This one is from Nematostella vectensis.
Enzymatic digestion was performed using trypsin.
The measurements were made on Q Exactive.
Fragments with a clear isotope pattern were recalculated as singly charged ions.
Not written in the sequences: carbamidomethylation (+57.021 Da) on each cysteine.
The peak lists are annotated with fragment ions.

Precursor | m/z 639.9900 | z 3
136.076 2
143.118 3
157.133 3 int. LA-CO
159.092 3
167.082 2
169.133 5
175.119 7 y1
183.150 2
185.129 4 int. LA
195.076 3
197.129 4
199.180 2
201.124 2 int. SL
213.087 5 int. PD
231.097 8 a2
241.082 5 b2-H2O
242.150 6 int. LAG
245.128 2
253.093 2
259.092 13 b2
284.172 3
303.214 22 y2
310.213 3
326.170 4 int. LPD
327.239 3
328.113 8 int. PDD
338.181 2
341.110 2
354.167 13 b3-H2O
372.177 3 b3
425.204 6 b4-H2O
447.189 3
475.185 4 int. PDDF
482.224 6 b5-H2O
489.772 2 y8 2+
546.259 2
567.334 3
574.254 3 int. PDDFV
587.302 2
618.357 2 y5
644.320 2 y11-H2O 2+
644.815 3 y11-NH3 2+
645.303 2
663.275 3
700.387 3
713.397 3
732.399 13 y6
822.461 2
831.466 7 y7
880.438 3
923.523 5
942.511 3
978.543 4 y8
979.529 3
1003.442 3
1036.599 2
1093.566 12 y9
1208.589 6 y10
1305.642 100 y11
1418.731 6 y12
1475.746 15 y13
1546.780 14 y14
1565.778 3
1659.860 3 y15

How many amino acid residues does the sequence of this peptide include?
Peptide length = 17 residues.

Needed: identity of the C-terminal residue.
It is arginine (R).

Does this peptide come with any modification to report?
No reportable modification.

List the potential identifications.
EELAGLPDDFVNSLDKR (confidence 0.99)

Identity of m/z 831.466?
The ion observed at m/z 831.466 is y7. It represents the last 7 residues (VNSLDKR), charge 1+.